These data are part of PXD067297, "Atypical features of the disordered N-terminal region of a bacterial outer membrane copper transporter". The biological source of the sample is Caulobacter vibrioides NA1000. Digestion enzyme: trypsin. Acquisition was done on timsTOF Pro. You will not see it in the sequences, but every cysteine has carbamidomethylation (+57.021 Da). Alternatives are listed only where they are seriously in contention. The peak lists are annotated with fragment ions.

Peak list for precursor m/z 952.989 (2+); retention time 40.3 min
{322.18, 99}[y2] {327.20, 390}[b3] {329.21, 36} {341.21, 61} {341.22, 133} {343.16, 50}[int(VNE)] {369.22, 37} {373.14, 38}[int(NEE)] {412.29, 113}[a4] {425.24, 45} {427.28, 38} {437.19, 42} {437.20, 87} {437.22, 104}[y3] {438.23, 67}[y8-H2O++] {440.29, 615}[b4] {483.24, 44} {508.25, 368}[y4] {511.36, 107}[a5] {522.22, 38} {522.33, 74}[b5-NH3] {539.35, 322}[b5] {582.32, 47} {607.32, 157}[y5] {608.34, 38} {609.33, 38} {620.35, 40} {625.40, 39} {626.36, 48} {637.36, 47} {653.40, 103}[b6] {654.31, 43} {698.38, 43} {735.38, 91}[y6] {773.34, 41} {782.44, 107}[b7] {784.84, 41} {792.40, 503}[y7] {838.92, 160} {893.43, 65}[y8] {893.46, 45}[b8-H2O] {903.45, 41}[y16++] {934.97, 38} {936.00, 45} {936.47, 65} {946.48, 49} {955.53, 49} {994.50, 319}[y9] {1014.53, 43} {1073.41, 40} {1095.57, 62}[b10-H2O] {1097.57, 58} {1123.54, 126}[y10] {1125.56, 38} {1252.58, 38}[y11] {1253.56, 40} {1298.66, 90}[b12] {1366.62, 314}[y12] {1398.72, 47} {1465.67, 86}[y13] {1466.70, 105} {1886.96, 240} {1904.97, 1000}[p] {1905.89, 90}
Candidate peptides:
#1 VNLIVNEETTGQVADFR: 99%
Monoisotopic mass: 1903.9640 Da
Share of listed intensity explained: 72%
Bonds covered: 14 of 16
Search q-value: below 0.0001
From protein: 4-hydroxyphenylpyruvate dioxygenase (CCNA_02616, A0A0H3CB33)
Species: Caulobacter vibrioides
Neutral mass: 1903.963 Da
Residues the ladder does not order: N2-L3, F16-R17